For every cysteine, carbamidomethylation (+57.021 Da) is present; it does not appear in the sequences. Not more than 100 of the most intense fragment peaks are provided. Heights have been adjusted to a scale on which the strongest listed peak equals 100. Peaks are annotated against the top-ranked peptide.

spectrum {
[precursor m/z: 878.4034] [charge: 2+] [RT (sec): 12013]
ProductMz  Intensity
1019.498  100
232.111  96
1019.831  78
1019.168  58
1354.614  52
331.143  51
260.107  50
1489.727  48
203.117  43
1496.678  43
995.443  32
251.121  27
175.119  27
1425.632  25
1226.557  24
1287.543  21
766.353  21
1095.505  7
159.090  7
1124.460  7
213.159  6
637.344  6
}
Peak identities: W immonium = 159.090, y1 = 175.119, a2 = 232.111, b2 = 260.107, b3 = 331.143, y4 = 637.344, y8 = 1095.505, y9 = 1226.557, y11 = 1354.614, y12 = 1425.632, y13 = 1496.678
Peptide matches: {"CVAAGAMDLDDYWLR": "90%"}
Modified residues: only the fixed ones | Chemical formula: C76H114N20O24S2 | Mass error: +9.5 ppm | Matched intensity: 47% | Backbone bonds with an ion: 7 of 14 | Observed mass: 1754.792 Da | Residues whose order the peaks leave open: C1-V2, G5-A6, D8-D11, Y12-L14

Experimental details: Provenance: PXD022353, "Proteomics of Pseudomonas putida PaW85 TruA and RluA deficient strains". Organism: Pseudomonas putida KT2440. Recorded for this sample: strain: PaW85 (KT2440 isogenic); material: whole cells; genotype: rluA deletion; medium: M9 glucose + casamino acids; time: mid-log phase. Digested with trypsin. Spectrometer: LTQ Orbitrap XL.